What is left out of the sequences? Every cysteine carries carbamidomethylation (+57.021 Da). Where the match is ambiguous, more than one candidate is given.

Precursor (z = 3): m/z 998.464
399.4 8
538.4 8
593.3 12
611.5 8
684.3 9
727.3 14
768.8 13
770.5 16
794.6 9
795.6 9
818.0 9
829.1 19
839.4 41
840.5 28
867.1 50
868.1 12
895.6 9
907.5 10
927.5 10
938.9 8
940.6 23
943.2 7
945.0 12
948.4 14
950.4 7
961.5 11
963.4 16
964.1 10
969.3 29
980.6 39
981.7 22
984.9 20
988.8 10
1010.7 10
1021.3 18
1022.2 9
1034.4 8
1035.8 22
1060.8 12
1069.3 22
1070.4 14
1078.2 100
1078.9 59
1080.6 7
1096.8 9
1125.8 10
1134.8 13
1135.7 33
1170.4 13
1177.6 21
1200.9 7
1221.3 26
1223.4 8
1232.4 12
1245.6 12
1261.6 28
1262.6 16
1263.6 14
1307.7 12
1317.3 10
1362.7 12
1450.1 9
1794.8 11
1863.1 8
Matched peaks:
y9: 950.4
y10: 1021.3
y12: 1177.6
y17++: 867.1
y18++: 940.6
y20++: 1034.4
y21++: 1078.2
y22++: 1134.8
y23++: 1170.4
b8: 839.4
b12: 1261.6
b8 iso1: 840.5
y10 iso1: 1022.2
b12 iso1: 1262.6
Interpretation: VEEPVTAISTSM[Oxidation]PSIEEGVANEEAGSESK
P(correct): 90%
Modifications: oxidation on M12
Calculated mass: 2992.3707 Da
Intensity explained: 35%
Bonds covered: 9 of 28
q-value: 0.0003
Protein match: AIG1-type G domain-containing protein (KP509_01G052900, A0A8T2VGX8)
Residues: 567-595
Protein's organism: Ceratopteris richardii
Observed mass: 2992.370 Da
Order not fixed by the main ion series: V1-T6, T10-S11, P13-E17, G18-V19, N21-K29

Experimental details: Sample from Ceratopteris richardii. Conditions of this sample: run type: fraction series; material: frond extract; extract: native extract, size exclusion chromatography. Protease for the digest: trypsin. The instrument was Orbitrap Fusion. Fragments were measured at unit resolution, so match them within 0.5 m/z.